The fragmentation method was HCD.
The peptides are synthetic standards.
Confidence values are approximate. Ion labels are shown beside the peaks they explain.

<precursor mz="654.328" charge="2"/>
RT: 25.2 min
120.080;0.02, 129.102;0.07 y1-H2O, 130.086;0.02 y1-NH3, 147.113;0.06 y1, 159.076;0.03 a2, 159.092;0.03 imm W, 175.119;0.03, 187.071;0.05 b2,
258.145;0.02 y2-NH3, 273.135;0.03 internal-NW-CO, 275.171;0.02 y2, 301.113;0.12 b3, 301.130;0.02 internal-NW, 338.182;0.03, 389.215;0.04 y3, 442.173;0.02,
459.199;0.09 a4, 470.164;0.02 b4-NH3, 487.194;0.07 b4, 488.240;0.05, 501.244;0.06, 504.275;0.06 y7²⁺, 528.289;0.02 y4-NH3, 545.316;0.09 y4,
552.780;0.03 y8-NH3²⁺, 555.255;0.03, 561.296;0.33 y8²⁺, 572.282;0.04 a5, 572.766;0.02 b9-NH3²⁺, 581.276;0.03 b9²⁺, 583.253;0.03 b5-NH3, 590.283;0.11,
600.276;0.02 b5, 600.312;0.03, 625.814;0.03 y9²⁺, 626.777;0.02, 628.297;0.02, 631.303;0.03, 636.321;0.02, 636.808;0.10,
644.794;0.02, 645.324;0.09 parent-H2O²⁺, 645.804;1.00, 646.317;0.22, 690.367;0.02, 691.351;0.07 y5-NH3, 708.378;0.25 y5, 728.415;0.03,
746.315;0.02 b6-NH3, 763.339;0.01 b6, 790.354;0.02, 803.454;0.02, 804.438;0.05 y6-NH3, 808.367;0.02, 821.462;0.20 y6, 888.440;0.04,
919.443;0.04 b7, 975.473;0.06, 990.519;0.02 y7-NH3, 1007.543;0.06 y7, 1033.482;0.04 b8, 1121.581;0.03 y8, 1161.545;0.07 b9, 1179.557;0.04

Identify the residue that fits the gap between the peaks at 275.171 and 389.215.
For a gap of 114.044, the match is asparagine (N), with residue mass 114.043.

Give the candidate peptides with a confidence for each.
#1 GENWLYRNQK - 99%
Apparently also in the isolation window: EGFSC(cam)KVYYR/2 at m/z 654.81, with y1 at 175.119, y2 at 338.182, y3 at 501.244, y4 at 600.312, b7 at 808.367, y6 at 888.440, y7 at 975.473, y9 at 1179.557